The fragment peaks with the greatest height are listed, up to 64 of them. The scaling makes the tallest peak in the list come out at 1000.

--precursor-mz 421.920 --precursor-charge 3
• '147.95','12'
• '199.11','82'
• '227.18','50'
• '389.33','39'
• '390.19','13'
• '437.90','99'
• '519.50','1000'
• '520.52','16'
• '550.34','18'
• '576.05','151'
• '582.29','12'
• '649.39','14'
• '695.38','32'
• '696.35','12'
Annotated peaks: 550.34 = y4; 649.39 = y5; 389.33 = y6++; 437.90 = y7++; 519.50 = y8++; 576.05 = y9++; 227.18 = b2; 199.11 = a2
Shortlist:
- LLYPKVFVRE: 99%
Molecular formula: C62H98N14O14; Backbone bonds with an ion: 6 of 9; Precursor neutral mass: 1262.738 Da; Residues whose order the peaks leave open: F7-E10

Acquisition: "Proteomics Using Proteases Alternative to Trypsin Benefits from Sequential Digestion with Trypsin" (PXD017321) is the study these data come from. Sample: Schizosaccharomyces pombe OY26. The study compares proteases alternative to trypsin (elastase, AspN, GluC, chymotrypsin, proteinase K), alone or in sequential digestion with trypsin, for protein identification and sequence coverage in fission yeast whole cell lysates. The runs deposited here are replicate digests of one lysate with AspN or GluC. Conditions of this sample: strain: oy26; material: whole cell lysate; extract: in-gel digest with GluC. Proteolysis: Glu-C. Fragmentation by CID; spectra measured on LTQ Orbitrap Elite. Low-resolution MS/MS; allow 0.5 m/z on fragment masses.